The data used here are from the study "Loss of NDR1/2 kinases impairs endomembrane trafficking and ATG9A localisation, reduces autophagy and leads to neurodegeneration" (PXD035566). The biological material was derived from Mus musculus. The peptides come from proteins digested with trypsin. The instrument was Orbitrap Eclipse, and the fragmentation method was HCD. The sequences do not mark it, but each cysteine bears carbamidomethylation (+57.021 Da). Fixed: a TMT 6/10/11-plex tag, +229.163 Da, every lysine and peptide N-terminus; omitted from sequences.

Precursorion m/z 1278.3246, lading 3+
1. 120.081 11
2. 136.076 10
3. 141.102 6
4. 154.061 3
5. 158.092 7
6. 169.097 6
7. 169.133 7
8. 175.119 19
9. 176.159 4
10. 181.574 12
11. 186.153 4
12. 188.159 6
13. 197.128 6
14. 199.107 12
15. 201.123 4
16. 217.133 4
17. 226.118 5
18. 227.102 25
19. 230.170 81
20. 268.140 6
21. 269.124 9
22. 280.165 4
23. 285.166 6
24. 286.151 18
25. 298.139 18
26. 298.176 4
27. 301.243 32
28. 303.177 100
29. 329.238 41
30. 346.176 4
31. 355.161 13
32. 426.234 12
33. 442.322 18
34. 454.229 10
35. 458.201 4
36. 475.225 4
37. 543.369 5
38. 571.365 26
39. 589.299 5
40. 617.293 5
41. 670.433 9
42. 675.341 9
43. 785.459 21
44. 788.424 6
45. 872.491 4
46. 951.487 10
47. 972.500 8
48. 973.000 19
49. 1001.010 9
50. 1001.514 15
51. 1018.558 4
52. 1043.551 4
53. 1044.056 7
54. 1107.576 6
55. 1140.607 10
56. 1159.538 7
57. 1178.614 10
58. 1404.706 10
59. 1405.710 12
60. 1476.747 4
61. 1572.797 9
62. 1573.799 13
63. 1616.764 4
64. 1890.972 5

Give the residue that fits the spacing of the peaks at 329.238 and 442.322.
Difference 113.084, in line with leucine or isoleucine (L/I) (residue mass 113.084).

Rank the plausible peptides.
VLEVDSERPVTCTLDGLFPAPEAGVYLSLGDQR
Probability: 99%

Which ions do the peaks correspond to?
{"y2": 303.177, "cleaved tag": 230.170, "b1": 329.238, "a1": 301.243, "b3": 571.365, "internal PE": 227.102, "b5": 785.459, "b15²⁺+i": 973.000, "y1": 175.119, "y2-NH3": 286.151, "internal APE": 298.139, "b2": 442.322, "b16²⁺+i": 1001.514, "y15+i": 1573.799, "internal PEAG": 355.161, "y13+i": 1405.710, "internal PE-CO": 199.107, "imm F": 120.081, "y8": 951.487, "internal PEAGV": 454.229, "y13": 1404.706, "b8-NH3": 1140.607, "y11": 1178.614, "imm Y": 136.076, "b4": 670.433, "b16²⁺": 1001.010, "y15": 1572.797, "y6": 675.341, "b15²⁺": 972.500, "internal PV-CO": 169.133, "y1-NH3": 158.092, "y2-H2O": 285.166, "internal PA": 169.097, "y10": 1107.576, "internal PA-CO": 141.102, "internal PV": 197.128, "y7": 788.424, "internal PEAGVY": 617.293, "a3": 543.369, "internal PVT": 298.176, "y4-NH3": 458.201, "internal PVT-H2O": 280.165, "b6": 872.491, "internal VT": 201.123, "y4": 475.225}

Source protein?
Intercellular adhesion molecule 5 (Icam5, Q60625), residues 238 to 270.